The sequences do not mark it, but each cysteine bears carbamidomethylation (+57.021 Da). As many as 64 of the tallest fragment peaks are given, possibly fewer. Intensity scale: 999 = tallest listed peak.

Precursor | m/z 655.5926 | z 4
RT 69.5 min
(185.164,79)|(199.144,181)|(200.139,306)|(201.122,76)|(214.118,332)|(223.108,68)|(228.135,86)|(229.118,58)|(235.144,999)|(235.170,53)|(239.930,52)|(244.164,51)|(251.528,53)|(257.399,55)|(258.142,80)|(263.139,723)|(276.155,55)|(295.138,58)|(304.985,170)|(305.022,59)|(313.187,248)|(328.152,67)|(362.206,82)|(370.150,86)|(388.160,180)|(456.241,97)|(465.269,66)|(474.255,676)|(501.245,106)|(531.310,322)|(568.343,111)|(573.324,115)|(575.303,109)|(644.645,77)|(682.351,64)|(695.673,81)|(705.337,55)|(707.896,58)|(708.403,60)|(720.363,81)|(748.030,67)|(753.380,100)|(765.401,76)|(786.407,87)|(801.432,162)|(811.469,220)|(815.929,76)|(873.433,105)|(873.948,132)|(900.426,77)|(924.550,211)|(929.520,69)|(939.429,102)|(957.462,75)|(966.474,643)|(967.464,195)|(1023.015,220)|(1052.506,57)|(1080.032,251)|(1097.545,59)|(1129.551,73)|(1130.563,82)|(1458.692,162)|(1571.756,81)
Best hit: no confident match

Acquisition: The peptides come from proteins digested with trypsin. Fragmentation by HCD; spectra measured on Q Exactive HF-X.